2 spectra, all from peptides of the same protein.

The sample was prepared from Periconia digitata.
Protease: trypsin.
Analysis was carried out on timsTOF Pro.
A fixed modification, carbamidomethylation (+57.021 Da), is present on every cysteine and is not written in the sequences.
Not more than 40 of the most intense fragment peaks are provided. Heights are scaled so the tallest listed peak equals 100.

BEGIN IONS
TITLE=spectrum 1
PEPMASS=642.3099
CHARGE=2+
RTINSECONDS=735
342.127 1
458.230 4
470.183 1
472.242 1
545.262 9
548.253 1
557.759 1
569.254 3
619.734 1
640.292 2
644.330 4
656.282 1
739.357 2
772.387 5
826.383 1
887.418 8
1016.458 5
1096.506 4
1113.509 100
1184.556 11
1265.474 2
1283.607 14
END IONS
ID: VAPEDQVSPADR (prob. 99%)
Annotation: 1113.51 is y10 | 1283.61 is precursor | 1184.56 is y11 | 545.26 is y5 | 887.42 is y8 | 1016.46 is y9 | 772.39 is y7 | 644.33 is y6 | 458.23 is y4 | 569.25 is internal PEDQV | 739.36 is b7 | 640.29 is b6 | 342.13 is internal PED | 826.38 is b8 | 548.25 is y10-H2O 2+ | 656.28 is internal PEDQVS | 470.18 is internal PEDQ

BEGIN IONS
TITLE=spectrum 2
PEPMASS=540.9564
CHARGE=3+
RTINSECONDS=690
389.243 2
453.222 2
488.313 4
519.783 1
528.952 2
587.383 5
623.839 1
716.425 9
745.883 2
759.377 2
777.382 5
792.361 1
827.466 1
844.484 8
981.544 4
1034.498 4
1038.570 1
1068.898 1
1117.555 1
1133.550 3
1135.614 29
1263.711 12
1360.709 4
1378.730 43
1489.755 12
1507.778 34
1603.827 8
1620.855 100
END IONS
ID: LEDKPGHQEVVLTR (prob. 99%)
Annotation: 1620.86 is precursor | 1378.73 is y12 | 1507.78 is y13 | 1135.61 is y10 | 1489.76 is y13-H2O | 1263.71 is y11 | 716.43 is y6 | 844.48 is y7 | 777.38 is b7 | 587.38 is y5 | 488.31 is y4 | 981.54 is y8 | 1034.50 is b9 | 1360.71 is y12-H2O | 1133.55 is b10 | 389.24 is y3 | 453.22 is b8 2+ | 759.38 is b7-H2O | 745.88 is y13-NH3 2+ | 519.78 is y9 2+ | 1038.57 is y9 | 623.84 is y11-NH3 2+ | 827.47 is y7-NH3

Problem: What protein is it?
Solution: Mitochondrial glyco protein (PDIGIT_LOCUS12127, A0A9W4XSG3).

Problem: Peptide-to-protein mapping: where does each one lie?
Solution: LEDKPGHQEVVLTR (101-114), VAPEDQVSPADR (176-187).

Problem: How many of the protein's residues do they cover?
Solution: Out of 316 residues, 26; that is 8%.